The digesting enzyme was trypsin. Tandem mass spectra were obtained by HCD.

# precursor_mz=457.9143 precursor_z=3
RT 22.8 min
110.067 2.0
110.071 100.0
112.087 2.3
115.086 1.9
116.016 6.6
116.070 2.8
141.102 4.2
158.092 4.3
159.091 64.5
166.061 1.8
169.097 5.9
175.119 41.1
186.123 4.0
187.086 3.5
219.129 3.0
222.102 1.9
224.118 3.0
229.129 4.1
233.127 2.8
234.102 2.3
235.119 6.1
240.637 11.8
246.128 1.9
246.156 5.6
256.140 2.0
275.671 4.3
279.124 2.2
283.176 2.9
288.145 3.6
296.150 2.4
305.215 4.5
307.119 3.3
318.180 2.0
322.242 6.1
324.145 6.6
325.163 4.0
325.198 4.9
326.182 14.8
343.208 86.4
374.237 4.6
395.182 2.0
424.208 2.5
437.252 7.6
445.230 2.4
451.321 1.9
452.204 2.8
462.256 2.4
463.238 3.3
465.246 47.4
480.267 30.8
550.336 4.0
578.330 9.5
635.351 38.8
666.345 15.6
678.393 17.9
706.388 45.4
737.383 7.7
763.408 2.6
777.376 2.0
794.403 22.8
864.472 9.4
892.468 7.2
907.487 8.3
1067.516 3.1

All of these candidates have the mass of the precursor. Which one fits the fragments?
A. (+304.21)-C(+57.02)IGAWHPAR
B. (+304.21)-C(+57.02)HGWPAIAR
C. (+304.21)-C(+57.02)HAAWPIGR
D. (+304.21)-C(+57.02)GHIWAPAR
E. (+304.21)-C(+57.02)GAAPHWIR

Answer: A, (+304.21)-C(+57.02)IGAWHPAR. In terms of matched b and y ions, the counts are 14 for A, 4 for B, 3 for C, 5 for D and 3 for E.

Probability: 99%
Peak annotations:
imm(H): 110.07
imm(R-NH3): 112.09
internal PA-CO: 141.10
y1-NH3: 158.09
imm(W): 159.09
internal PA: 169.10
y1: 175.12
y2-NH3: 229.13
internal HP: 235.12
y4++: 240.64
y2: 246.16
internal WH-CO: 296.15
cleaved tag: 305.22
internal WH: 324.15
y5-NH3++: 325.16
y3-H2O: 325.20
y3-NH3: 326.18
y3: 343.21
internal AWH: 395.18
a1: 437.25
internal GAWH: 452.20
y4-H2O: 462.26
y4-NH3: 463.24
b1: 465.25
y4: 480.27
a2: 550.34
b2: 578.33
b3: 635.35
y5: 666.35
a4: 678.39
b4: 706.39
y6: 737.38
y7-NH3: 777.38
y7: 794.40
a5: 864.47
b5: 892.47
y8: 907.49